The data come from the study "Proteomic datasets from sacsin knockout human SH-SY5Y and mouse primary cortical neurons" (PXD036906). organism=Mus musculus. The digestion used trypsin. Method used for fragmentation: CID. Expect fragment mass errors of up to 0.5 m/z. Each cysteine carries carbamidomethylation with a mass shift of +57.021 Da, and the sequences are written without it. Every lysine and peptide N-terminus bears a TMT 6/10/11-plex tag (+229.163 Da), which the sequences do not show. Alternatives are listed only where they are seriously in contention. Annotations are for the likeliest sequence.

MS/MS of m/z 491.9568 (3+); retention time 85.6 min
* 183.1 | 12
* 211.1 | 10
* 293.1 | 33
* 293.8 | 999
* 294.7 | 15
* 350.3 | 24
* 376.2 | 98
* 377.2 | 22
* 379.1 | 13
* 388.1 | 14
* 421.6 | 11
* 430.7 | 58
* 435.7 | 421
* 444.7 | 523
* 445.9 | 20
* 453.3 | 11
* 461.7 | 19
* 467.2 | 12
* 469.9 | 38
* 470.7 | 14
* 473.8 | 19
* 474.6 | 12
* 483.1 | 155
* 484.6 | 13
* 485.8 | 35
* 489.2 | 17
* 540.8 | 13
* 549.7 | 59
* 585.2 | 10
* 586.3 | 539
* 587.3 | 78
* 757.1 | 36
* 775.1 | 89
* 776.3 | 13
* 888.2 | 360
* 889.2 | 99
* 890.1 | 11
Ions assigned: 376.2: y1, 586.3: y3, 293.8: y3^2, 350.3: y4^2, 775.1: b5, 888.2: b6, 444.7: b6^2, 549.7: b8^2, 757.1: b5-H2O, 435.7: b6-H2O^2, 485.8: precursor-H2O^3, 377.2: y1 M+1, 587.3: y3 M+1, 776.3: b5 M+1, 889.2: b6 M+1
Match: DVEDSLPIK
Certainty: 95%
Mods: only the fixed ones | Chemical formula: C60[13C]8H114N12[15N]2O21 | Error: -0.4 ppm | Bond coverage: 3 of 8 | From protein: Protein SON (Son, Q9QX47) | Measured neutral mass: 1472.849 Da | Residues whose order the peaks leave open: D1-S5, P7-I8